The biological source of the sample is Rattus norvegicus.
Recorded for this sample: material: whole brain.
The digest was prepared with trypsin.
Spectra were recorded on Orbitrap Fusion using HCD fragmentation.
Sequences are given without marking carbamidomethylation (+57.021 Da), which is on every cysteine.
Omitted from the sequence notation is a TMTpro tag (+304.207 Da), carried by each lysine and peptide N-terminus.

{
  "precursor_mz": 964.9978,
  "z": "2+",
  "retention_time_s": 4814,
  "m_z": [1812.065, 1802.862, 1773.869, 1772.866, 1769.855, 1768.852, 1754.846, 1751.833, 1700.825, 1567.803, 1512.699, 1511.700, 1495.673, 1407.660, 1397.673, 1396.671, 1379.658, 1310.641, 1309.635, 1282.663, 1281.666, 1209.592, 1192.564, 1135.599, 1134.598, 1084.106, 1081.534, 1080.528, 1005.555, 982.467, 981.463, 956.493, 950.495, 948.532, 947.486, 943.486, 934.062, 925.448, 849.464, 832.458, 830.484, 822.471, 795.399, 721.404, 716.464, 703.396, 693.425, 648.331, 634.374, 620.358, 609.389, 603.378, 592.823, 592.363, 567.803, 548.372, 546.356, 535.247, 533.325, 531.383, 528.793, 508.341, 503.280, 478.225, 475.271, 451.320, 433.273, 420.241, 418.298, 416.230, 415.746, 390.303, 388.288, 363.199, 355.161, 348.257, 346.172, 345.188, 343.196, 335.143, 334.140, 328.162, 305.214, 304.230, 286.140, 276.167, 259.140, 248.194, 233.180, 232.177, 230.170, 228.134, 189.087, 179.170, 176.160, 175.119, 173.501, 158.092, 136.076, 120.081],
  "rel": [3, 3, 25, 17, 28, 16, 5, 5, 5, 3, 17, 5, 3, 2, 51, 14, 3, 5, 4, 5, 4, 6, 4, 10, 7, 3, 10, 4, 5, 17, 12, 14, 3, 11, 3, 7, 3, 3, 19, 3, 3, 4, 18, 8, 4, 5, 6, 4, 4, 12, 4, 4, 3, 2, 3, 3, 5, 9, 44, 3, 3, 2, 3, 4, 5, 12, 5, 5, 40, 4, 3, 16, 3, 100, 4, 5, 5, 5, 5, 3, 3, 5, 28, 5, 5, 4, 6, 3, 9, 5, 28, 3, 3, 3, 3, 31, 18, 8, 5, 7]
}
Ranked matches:
1. LDSTQVGEFLGDSTR 99%
Formula: C76[13C]7H134N20[15N]2O30
Mass error: -0.1 ppm
Intensity explained: 53%
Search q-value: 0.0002
Source protein: Brefeldin A-inhibited guanine nucleotide-exchange protein 2 (Arfgef2, Q7TSU1)
Protein positions: 695-709
Precursor neutral mass: 1927.981 Da
What each peak is: [(120.08, "imm. F"), (158.09, "y1-NH3+"), (175.12, "y1+"), (189.09, "int ST"), (228.13, "int QV"), (259.14, "y2-NH3+"), (276.17, "y2+"), (286.14, "int VGE"), (305.21, "cleaved tag"), (334.14, "int GEF"), (345.19, "y3-H2O+"), (346.17, "y3-NH3+"), (363.20, "y3+"), (390.30, "a1+"), (418.30, "b1+"), (478.23, "y4+"), (533.33, "b2+"), (535.25, "y5+"), (592.36, "a3+"), (620.36, "b3+"), (648.33, "y6+"), (703.40, "b4-H2O+"), (721.40, "b4+"), (795.40, "y7+"), (849.46, "b5+"), (948.53, "b6+"), (956.49, "precursor-NH3++"), (981.46, "y9+"), (1005.56, "b7+"), (1080.53, "y10+"), (1134.60, "b8+"), (1135.60, "b8+ iso1"), (1281.67, "b9+"), (1282.66, "b9+ iso1"), (1309.64, "y12+"), (1310.64, "y12+ iso1"), (1396.67, "y13+"), (1511.70, "y14+")]